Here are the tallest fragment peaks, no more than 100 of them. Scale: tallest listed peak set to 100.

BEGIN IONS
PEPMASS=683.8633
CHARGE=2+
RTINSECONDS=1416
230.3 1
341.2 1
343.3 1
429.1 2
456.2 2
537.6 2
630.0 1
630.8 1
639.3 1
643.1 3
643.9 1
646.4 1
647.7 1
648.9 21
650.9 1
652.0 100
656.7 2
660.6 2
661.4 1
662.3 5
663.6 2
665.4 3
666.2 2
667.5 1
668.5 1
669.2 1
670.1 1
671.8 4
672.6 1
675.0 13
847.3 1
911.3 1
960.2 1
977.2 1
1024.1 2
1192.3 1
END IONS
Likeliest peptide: [TMT6plex]-LIASNSTM[Oxidation]ER
How sure: highly likely, 90%
Formula: C53[13C]4H100N15[15N]O20S; Share of listed intensity explained: 7%; Bond coverage: 0 of 9; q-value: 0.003; Taxon: Homo sapiens; Measured neutral mass: 1365.712 Da; Order not shown by the fragments: L1-R10
Assignments: p-H2O^2+ = 675.0

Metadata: The analysed material came from Homo sapiens. Recorded for this sample: run type: fraction series; material: hiPSC-derived pancreatic endocrine cells and adult pancreatic islets (mixed in TMT pool); extract: basic pH reversed-phase peptide fraction. Protein digestion was performed with trypsin. Mass spectrometer: Orbitrap Fusion. Fragmentation method: CID. The fragment scans are low resolution (about ±0.5 m/z).